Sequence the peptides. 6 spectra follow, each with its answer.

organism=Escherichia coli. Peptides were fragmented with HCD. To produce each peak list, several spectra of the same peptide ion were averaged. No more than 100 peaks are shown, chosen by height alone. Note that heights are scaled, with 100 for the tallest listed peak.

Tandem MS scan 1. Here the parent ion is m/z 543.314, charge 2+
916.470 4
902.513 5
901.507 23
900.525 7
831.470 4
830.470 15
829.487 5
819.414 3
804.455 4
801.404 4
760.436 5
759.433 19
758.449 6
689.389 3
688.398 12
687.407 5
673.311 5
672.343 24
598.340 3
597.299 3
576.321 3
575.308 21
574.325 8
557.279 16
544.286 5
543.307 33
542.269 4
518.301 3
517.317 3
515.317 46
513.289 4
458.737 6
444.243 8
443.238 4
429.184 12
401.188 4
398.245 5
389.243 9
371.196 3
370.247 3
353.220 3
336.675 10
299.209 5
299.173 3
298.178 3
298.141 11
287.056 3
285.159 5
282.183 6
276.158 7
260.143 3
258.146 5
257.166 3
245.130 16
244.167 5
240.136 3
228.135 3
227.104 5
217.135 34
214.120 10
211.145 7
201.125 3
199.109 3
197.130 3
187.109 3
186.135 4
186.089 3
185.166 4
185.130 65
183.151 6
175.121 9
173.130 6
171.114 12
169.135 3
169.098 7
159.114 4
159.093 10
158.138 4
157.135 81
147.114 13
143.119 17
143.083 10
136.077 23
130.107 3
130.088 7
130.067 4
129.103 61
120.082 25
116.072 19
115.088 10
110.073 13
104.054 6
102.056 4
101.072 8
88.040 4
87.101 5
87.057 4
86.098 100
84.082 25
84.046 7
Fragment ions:
y1+ 147.114
y2+ 276.158
y3+ 389.243
y5+ 575.308
y6+ 688.398
y7+ 759.433
y8+ 830.470
y9+ 901.507
b2+ 185.130
b5+ 398.245
y1-H2O+ 129.103
y1-NH3+ 130.088
y2-H2O+ 258.146
a2+ 157.135
a5+ 370.247
int. AAA 214.120
int. ALGQ[Deamidated] 371.196
imm E-H2O 84.046
imm K-NH3 84.082
imm L/I 86.098
imm E 102.056
imm L/I isotope 87.101
y1-H2O+ isotope 130.107
a2+ isotope 158.138
b2+ isotope 186.135
y5+ isotope 576.321
y6+ isotope 689.389
y7+ isotope 760.436
y8+ isotope 831.470
y9+ isotope 902.513
Top hit: ALAAALGQ[Deamidated]IEK, 0.99
Modifications: deamidation on Q8 | Chemical formula: C48H84N12O16

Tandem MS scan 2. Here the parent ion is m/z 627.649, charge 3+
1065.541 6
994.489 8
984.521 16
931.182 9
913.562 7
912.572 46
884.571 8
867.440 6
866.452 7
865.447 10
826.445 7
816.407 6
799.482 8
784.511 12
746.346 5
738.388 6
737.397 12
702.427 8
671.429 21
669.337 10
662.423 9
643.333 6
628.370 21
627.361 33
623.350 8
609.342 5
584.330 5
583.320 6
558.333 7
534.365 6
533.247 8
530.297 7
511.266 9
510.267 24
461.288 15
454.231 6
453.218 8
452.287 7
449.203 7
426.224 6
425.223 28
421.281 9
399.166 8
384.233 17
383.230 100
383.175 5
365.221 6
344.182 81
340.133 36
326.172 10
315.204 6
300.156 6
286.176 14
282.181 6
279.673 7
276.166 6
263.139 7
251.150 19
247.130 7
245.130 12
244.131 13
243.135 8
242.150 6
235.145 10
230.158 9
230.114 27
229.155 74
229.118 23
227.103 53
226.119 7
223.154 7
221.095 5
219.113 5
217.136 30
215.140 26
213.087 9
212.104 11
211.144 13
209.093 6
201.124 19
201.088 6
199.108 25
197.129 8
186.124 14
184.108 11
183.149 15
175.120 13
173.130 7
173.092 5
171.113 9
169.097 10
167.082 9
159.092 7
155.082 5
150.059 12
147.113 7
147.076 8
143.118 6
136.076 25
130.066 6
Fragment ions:
y1+ 175.120
y2+ 276.166
y4+ 510.267
y5+ 623.350
y6+ 737.397
y7+ 865.447
y8+ 994.489
y9+ 1065.541
b7+ 669.337
b8+ 816.407
y4-NH3++ 247.130
b3-NH3+ 340.133
y4+ isotope 511.266
y7+ isotope 866.452
Top hit: QMPALAGFAEQNISFTR, 0.90
Modifications: none | Chemical formula: C83H129N23O25S

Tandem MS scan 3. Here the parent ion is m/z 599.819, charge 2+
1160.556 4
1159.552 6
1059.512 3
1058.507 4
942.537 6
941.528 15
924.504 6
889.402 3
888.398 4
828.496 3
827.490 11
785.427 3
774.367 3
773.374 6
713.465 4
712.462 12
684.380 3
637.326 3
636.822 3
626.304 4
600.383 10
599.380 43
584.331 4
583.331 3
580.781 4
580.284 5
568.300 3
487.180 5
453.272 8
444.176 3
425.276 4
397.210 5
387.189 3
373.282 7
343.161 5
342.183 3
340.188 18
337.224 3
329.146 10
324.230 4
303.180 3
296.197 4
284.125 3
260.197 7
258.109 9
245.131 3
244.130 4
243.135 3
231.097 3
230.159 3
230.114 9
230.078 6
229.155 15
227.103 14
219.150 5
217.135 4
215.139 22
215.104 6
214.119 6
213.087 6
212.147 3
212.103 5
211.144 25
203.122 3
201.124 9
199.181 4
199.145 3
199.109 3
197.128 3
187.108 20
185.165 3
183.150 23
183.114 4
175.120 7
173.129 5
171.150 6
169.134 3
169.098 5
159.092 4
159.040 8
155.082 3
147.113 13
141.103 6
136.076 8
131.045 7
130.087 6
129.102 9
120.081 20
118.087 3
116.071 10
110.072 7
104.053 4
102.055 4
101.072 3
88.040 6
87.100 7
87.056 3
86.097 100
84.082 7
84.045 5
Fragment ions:
y1+ 147.113
y2+ 260.197
y3+ 373.282
y6+ 712.462
y7+ 827.490
y8+ 941.528
b1+ 159.040
b2+ 258.109
b4+ 487.180
y1-H2O+ 129.102
y1-NH3+ 130.087
y8-NH3+ 924.504
a1+ 131.045
a2+ 230.114
int. VND 329.146
int. LPE 340.188
int. NDL 343.161
int. LPEL 453.272
imm E-H2O 84.045
imm K-NH3 84.082
imm L/I 86.097
imm N 87.056
imm D 88.040
imm E 102.055
imm L/I isotope 87.100
y6+ isotope 713.465
y7+ isotope 828.496
y8+ isotope 942.537
Top hit: [Carbamyl]-DVNDLPELLK, 0.99
Modifications: carbamylation on the N-terminus | Chemical formula: C52H87N13O19

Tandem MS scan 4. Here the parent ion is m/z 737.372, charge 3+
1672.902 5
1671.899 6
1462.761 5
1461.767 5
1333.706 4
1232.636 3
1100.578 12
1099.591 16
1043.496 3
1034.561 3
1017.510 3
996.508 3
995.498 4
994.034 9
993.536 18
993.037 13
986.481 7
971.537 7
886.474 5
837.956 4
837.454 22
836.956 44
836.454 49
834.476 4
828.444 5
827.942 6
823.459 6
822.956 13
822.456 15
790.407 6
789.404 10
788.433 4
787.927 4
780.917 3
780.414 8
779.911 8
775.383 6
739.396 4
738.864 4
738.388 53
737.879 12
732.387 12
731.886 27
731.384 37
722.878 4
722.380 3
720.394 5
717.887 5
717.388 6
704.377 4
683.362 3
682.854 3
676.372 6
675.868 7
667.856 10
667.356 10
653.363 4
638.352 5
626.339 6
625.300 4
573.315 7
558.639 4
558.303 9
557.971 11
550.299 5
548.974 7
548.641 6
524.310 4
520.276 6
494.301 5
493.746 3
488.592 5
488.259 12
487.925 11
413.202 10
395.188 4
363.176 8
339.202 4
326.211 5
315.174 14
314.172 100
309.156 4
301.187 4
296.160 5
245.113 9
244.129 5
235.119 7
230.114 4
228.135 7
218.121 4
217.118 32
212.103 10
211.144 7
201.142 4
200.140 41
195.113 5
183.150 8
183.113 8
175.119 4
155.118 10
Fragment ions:
y1+ 175.119
y5+ 626.339
y6+ 789.404
y8+ 1017.510
b6+ 704.377
b9+ 995.498
y6+ isotope 790.407
b9+ isotope 996.508
Top hit: RSVM[Oxidation]TLFSGPTDIYSHQVR, 0.90
Modifications: oxidation on M4 | Chemical formula: C96H152N28O30S

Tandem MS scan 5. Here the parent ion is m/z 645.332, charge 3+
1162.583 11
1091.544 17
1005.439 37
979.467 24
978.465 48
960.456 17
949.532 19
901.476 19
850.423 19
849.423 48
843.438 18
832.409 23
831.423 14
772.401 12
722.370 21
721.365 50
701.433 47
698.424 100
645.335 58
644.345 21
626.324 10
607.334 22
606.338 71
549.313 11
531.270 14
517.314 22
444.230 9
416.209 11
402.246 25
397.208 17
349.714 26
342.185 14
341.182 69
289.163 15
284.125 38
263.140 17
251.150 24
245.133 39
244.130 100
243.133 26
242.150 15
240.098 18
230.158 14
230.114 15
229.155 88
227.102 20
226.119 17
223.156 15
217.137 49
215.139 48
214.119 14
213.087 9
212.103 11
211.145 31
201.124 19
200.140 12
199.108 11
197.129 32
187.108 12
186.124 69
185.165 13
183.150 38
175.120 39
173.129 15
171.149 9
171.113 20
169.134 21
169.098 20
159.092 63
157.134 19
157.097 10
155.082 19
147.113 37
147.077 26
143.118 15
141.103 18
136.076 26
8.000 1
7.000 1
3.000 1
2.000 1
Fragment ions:
y1+ 175.120
y2+ 289.163
y3+ 402.246
y4+ 549.313
y5+ 606.338
y6+ 721.365
y7+ 849.423
y8+ 978.465
y9+ 1091.544
y10+ 1162.583
b4+ 444.230
b7+ 772.401
b8+ 843.438
y7-H2O+ 831.423
y7-H2O++ 416.209
y8-H2O+ 960.456
a2+ 217.137
precursor+++ 645.335
y5+ isotope 607.334
y6+ isotope 722.370
y7+ isotope 850.423
y8+ isotope 979.467
Top hit: MLAQSLQALEQDGFLNR, 0.99
Modifications: none | Chemical formula: C83H136N24O27S

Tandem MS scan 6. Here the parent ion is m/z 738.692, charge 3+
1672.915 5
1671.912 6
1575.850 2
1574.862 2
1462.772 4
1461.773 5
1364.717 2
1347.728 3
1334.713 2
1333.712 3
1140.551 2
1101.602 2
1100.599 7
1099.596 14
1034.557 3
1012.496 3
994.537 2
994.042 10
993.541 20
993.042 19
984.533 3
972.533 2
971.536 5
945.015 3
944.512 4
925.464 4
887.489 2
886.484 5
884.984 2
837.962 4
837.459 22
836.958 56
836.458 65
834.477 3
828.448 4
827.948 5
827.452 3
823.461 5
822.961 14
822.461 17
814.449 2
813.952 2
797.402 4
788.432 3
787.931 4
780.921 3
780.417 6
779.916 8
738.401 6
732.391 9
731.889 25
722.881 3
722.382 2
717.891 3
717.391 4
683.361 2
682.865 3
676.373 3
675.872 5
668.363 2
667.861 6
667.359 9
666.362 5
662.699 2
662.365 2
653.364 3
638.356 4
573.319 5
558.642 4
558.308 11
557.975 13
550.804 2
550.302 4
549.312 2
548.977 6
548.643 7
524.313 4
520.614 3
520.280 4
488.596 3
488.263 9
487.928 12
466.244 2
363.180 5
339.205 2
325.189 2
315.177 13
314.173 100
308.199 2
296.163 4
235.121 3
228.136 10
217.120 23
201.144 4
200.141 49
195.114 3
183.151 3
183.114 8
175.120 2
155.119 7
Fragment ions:
y1+ 175.120
y3+ 466.244
y5+ 666.362
y6+ 797.402
y8+ 925.464
y9+ 1012.496
y11+ 1140.551
Top hit: DNNQPTKLYGASGAMSIYQR, 0.90
Modifications: none | Chemical formula: C94H148N28O32S